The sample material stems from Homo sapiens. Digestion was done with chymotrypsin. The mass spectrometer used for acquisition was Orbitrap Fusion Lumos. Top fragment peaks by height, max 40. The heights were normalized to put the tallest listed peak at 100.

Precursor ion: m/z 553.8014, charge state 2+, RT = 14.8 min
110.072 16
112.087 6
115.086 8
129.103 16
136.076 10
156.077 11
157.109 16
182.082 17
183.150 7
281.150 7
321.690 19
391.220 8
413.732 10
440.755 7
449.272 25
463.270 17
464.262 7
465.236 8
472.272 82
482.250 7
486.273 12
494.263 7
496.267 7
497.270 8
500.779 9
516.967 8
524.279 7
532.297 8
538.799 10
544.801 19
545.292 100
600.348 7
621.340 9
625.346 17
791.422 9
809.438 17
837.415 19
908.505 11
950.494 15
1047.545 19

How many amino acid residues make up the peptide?
9 residues in total.

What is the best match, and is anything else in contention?
- RISERPSVY [0.99]

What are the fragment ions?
{"112.087": "immonium R-NH3", "136.076": "immonium Y", "182.082": "y1", "281.150": "y2", "321.690": "b5^2", "413.732": "b7^2", "463.270": "b8^2", "465.236": "y4", "486.273": "b4", "544.801": "precursor-H2O^2", "545.292": "precursor-NH3^2", "621.340": "y5", "625.346": "b5-NH3", "809.438": "b7-NH3", "837.415": "y7", "908.505": "b8-NH3", "950.494": "y8"}

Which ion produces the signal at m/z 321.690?
The ion b5^2 gives the peak at m/z 321.690; it corresponds to the first 5 residues (RISER), charge 2+.

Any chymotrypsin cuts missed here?
Zero.

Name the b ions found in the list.
b4, b5, b7 and b8.

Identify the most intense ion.
At m/z 545.292: precursor-NH3^2, corresponding to the whole peptide after loss of ammonia.